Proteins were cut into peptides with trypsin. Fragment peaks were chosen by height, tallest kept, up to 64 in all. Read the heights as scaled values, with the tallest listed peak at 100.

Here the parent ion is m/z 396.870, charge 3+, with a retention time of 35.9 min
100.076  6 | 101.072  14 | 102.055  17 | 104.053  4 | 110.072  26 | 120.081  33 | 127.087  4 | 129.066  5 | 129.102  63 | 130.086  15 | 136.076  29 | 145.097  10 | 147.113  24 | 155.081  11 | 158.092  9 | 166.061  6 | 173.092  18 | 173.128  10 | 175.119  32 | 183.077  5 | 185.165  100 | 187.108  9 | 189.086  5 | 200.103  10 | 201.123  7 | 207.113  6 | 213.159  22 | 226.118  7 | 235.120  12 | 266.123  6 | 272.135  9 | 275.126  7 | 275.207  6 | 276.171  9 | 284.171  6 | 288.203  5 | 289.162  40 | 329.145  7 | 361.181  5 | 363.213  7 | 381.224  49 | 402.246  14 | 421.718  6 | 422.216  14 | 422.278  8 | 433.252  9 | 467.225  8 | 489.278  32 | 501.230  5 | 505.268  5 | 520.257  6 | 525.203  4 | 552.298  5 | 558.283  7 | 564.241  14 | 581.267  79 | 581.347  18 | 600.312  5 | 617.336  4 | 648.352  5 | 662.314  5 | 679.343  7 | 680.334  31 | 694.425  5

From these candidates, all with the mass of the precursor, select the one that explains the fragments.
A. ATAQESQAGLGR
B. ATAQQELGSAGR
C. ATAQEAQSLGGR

ATAQEAQSLGGR (C). Matching b and y ions: 4 for A, 2 for B and 7 for C.

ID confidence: confident, 99%
Peak identities:
289.162: y3
175.119: y1
489.278: y5
173.092: b2
102.055: immonium E
402.246: y4
101.072: immonium Q
155.081: b2-18
145.097: a2
158.092: y1-17
272.135: y3-17
226.118: b3-18
329.145: int AQE
600.312: y6-17
501.230: b5
617.336: y6